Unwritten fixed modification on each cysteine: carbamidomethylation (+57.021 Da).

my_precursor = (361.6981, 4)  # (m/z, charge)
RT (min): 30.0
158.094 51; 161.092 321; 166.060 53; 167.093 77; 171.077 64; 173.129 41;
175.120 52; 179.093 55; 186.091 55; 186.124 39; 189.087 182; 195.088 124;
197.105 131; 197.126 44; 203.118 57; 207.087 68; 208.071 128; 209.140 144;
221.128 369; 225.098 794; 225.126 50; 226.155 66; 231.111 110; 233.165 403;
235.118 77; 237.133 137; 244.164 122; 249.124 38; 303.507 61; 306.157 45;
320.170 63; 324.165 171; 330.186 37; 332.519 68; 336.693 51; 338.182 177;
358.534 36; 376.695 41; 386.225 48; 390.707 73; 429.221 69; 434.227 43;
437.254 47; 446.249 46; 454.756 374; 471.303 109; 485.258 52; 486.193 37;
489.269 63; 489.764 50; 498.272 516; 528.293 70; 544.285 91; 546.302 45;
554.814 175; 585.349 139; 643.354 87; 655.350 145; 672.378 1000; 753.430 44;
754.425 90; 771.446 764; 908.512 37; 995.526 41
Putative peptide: STFISHVSNARPK
Est. probability: 0.99
Mods: none | Chemical formula: C63H102N20O19 | Monoisotopic mass: 1442.7630 Da | Mass error: +0.2 ppm | Intensity explained: 77% | Organism: Cupriavidus metallidurans | Measured neutral mass: 1442.763 Da | Order not shown by the fragments: S1-T2, A10-R11, P12-K13
Peaks accounted for: 161.092 = a2 | 171.077 = b2-18 | 189.087 = b2 | 197.105 = internal SH-28 | 207.087 = internal SH-18 | 209.140 = internal HV-28 | 221.128 = internal TF-28 | 225.098 = internal SH | 226.155 = y2-18 | 231.111 = internal TF-18 | 237.133 = internal HV | 244.164 = y2 | 249.124 = internal TF | 303.507 = y8^3+ | 306.157 = internal SHV-18 | 320.170 = internal ISH-18 | 324.165 = internal SHV | 332.519 = y9^3+ | 336.693 = y6^2+ | 338.182 = internal ISH | 386.225 = y7^2+ | 429.221 = internal SNAR | 437.254 = internal ISHV | 454.756 = y8^2+ | 471.303 = y4 | 489.269 = y9-18^2+ | 498.272 = y9^2+ | 546.302 = y10-17^2+ | 554.814 = y10^2+ | 585.349 = y5 | 655.350 = y6-17 | 672.378 = y6 | 753.430 = y7-18 | 754.425 = y7-17 | 771.446 = y7 | 908.512 = y8

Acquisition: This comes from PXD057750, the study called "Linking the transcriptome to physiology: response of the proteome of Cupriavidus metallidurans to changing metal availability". The sample under study is from Cupriavidus metallidurans CH34. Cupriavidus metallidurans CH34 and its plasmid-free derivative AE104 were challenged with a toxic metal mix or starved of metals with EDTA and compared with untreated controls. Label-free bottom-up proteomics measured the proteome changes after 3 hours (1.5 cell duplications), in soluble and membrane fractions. Sample details: medium: Tris-buffered mineral salt medium with sodium gluconate. Enzyme used for proteolysis: trypsin. Recorded with HCD fragmentation (instrument: Orbitrap Exploris 480).